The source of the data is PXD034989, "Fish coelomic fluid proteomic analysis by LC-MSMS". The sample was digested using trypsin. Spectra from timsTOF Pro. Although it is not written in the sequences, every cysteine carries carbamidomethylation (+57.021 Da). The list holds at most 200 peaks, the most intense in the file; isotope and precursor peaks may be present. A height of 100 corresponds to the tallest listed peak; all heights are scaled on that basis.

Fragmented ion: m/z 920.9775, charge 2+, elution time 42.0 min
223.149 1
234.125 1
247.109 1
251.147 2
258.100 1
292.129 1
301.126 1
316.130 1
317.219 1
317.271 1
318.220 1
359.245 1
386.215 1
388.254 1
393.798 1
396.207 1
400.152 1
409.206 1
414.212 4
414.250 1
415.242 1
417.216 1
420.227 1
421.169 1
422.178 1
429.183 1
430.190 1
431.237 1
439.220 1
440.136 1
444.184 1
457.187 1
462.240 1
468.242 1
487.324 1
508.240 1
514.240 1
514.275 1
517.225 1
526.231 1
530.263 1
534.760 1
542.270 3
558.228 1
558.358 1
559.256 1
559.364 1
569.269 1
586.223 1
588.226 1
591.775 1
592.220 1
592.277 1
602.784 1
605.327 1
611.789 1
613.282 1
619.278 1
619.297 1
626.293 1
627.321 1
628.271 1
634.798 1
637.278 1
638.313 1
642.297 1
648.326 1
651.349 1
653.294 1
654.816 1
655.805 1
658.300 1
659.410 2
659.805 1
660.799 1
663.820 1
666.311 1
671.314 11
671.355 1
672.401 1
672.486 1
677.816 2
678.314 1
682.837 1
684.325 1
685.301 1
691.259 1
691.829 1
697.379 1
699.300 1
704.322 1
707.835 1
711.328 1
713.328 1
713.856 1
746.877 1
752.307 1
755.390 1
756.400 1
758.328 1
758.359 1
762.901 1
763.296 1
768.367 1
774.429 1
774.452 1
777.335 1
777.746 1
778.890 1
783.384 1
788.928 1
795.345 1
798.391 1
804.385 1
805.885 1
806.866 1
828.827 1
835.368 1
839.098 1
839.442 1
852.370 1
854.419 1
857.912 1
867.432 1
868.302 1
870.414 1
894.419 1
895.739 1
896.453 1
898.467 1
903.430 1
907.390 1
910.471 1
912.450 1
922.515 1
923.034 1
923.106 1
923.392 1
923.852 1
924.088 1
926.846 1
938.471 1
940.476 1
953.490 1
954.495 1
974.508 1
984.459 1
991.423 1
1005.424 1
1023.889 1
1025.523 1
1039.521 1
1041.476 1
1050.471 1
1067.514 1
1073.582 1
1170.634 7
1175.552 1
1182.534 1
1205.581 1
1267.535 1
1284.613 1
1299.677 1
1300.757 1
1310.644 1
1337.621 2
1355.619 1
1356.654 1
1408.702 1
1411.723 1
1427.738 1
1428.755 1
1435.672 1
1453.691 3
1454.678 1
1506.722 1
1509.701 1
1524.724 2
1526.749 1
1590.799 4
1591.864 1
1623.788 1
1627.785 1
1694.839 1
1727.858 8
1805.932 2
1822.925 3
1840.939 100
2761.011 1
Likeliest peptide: IHYQEPVAEDTAVAVAK, probability 0.99
Formula: C82H129N21O27
Calculated monoisotopic mass: 1839.9367 Da
Precursor error: +2.0 ppm
Intensity explained: 82%
Cleavages seen: 16 of 16
Residues the ladder does not order: none
Annotation: 1840.939 is prec, 671.314 is b5, 1727.858 is y16, 1170.634 is y12, 414.212 is b3, 1590.799 is y15, 542.270 is b4, 1453.691 is b13, 1524.724 is b14, 659.410 is y7, 677.816 is b12(2+), 251.147 is b2, 1299.677 is y13, 388.254 is y4, 867.432 is b7, 938.471 is b8, 1623.788 is b15, 974.508 is y10, 558.228 is internal HYQE, 642.297 is b11(2+), 1067.514 is b9, 1435.672 is b13-H2O, 912.450 is prec-NH3(2+), 1427.738 is y14, 1694.839 is b16, 768.367 is b6, 514.275 is a4, 1506.722 is b14-H2O, 421.169 is internal YQE, 1182.534 is b10, 774.429 is y8, 678.314 is b12(2+) M+1, 839.442 is a7, 591.775 is b10(2+), 1073.582 is y11, 487.324 is y5, 317.219 is y3, 558.358 is y6, 592.277 is b10(2+) M+1, 1039.521 is a9, 613.282 is internal PVAEDT, 559.364 is y6 M+1, 910.471 is a8, 386.215 is a3